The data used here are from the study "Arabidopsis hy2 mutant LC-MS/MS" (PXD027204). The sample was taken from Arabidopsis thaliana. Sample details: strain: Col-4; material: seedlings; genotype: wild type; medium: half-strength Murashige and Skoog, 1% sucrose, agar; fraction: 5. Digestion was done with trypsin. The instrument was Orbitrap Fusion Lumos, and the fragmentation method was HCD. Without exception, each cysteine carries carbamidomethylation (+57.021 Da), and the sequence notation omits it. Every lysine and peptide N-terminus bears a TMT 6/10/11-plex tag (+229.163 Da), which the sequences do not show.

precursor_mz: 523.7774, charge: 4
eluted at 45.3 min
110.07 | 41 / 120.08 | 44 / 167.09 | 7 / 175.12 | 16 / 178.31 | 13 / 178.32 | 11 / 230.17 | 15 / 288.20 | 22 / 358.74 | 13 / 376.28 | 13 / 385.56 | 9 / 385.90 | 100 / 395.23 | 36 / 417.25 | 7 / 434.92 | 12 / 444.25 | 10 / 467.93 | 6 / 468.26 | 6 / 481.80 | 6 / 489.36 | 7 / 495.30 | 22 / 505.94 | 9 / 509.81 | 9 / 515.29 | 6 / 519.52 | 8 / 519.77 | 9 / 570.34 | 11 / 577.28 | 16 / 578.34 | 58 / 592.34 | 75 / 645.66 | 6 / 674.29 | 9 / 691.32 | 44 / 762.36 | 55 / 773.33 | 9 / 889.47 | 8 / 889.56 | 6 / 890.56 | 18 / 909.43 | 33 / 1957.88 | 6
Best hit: KEICGHFANCELR, 99%
Mods: only the fixed ones
Elemental formula: C84[13C]8H148N24[15N]2O25S2
Precursor error: +2.2 ppm
Explained intensity: 62%
Bonds covered: 9 of 12
Organism: Arabidopsis thaliana
Identified fragments: y1 = 175.12 | y2 = 288.20 | y3 = 417.25 | y4 = 577.28 | y5 = 691.32 | y6 = 762.36 | y7 = 909.43 | b2++ = 358.74 | b4++ = 495.30 | b6++ = 592.34 | b6+++ = 395.23 | b7+++ = 444.25 | b8+++ = 467.93 | b9+++ = 505.94 | y5-NH3 = 674.29 | b5-NH3++ = 515.29 | p-NH3++++ = 519.52 | immonium H = 110.07 | immonium F = 120.08 | whole tag = 230.17 | b8+++ iso1 = 468.26 | p-NH3++++ iso1 = 519.77